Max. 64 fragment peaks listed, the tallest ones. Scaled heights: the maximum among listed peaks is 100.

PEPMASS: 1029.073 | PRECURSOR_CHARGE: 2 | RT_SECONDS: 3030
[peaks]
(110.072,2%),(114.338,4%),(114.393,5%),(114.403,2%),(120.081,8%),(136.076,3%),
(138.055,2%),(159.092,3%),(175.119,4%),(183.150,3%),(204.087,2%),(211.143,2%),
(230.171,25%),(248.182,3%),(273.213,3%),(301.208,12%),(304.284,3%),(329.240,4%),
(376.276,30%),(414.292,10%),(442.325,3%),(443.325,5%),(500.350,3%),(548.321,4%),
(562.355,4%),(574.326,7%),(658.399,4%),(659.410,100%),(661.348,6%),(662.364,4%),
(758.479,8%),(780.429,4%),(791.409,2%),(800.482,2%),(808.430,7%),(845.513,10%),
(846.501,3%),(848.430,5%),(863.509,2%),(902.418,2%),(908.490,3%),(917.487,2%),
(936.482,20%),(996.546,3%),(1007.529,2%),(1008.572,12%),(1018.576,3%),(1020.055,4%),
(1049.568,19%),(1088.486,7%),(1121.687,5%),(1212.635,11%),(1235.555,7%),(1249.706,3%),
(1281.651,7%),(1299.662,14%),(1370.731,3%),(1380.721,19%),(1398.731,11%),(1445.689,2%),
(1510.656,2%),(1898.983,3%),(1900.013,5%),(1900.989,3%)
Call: [TMT6plex]-ALC[Carbamidomethyl]SFQIYSVPWK[TMT6plex]
ID confidence: very high
Matched intensity: 73%
Cleavages seen: 11 of 12
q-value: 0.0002
Source protein: Cystatin-C (Cst3, P14841)
Organism: Rattus norvegicus
Measured neutral mass: 2056.131 Da
Order not fixed by the main ion series: S4-F5
Fragment ions:
| m/z | ion |
|---|---|
| 120.081 | imm(F) |
| 136.076 | imm(Y) |
| 159.092 | imm(W) |
| 230.171 | tag ion |
| 273.213 | a1 |
| 301.208 | b1 |
| 376.276 | y1 |
| 414.292 | b2 |
| 562.355 | y2 |
| 574.326 | b3 |
| 659.410 | y3 |
| 758.479 | y4 |
| 780.429 | a5 |
| 808.430 | b5 |
| 845.513 | y5 |
| 908.490 | a6 |
| 936.482 | b6 |
| 1008.572 | y6 |
| 1020.055 | p-H2O++ |
| 1049.568 | b7 |
| 1212.635 | b8 |
| 1249.706 | y8 |
| 1281.651 | b9-H2O |
| 1299.662 | b9 |
| 1370.731 | a10 |
| 1380.721 | b10-H2O |
| 1398.731 | b10 |

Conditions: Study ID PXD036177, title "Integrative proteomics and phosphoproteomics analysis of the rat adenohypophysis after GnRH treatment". Sample from Rattus norvegicus. Sample details: material: adenohypophysis; multiplexed conditions: negative control and GnRH (gonadorelin) treated. Protease for the digest: trypsin. Spectra from Q Exactive HF, fragmentation method HCD.